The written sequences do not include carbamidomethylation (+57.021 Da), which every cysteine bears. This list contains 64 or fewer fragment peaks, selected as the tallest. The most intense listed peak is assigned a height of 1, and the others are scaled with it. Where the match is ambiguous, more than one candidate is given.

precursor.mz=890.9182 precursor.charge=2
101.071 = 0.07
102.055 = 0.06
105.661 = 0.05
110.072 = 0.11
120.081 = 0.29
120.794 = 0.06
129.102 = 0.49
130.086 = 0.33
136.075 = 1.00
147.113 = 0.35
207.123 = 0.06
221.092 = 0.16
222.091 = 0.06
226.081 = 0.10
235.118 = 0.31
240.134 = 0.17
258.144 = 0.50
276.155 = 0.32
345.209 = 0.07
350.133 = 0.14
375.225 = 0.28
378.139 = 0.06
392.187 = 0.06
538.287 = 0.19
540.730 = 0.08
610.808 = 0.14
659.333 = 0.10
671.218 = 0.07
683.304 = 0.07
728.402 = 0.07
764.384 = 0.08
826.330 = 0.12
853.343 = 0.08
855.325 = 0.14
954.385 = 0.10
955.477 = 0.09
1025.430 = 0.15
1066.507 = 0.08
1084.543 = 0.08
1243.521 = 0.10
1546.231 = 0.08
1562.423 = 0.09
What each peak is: 136.08 imm. Y, 258.14 y2-H2O, 129.10 y1-H2O, 147.11 y1, 130.09 y1-NH3, 276.16 y2, 235.12 int PH, 120.08 imm. F, 375.23 y3, 538.29 y4, 221.09 b2, 610.81 y10 2+, 350.13 b3, 110.07 imm. H, 659.33 y11 2+, 101.07 imm. Q, 207.12 int PH-CO, 102.06 imm. E
Rank 1: YGENPHQQAAFYVEK
Conf.: secure
Alternative assignments: nothing close
Elemental formula: C81H113N21O25
Calculated monoisotopic mass: 1779.8216 Da
Observed mass: 1779.822 Da
Residues whose order the peaks leave open: Y1-G2, H6-F11

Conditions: Digestion: trypsin. Spectra from Q Exactive. Fragment m/z values are singly charged equivalents where a charge could be assigned, and as recorded otherwise.